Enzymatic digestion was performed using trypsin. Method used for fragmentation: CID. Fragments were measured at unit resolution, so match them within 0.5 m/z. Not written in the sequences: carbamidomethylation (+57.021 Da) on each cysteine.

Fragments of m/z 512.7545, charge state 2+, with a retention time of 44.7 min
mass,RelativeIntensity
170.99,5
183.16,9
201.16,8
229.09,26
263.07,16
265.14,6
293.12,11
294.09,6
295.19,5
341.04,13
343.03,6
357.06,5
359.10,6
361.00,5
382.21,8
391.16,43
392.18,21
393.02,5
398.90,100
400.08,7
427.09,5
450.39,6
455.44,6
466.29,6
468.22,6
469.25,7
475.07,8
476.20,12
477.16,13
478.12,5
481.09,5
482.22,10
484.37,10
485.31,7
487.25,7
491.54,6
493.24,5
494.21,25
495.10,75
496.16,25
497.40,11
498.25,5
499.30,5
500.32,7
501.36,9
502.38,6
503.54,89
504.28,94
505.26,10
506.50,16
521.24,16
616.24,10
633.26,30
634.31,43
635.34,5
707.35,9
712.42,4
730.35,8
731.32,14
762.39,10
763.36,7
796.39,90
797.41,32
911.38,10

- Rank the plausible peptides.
  LDYELKPM(+15.99) (almost certain)

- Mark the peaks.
  263.07 -> y2; 391.16 -> y3; 504.28 -> y4; 633.26 -> y5; 796.39 -> y6; 398.90 -> y6²⁺; 911.38 -> y7; 229.09 -> b2; 392.18 -> b3; 521.24 -> b4; 634.31 -> b5; 762.39 -> b6; 487.25 -> y4-NH3; 201.16 -> a2; 493.24 -> a4; 616.24 -> b5-H2O or y5-NH3; 503.54 -> prec-H2O²⁺; 393.02 -> b3 isotope; 505.26 -> y4 isotope; 635.34 -> b5 isotope; 797.41 -> y6 isotope

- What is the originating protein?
  Glutamine-binding periplasmic protein (glnH, P0AEQ5), residues 63 to 70.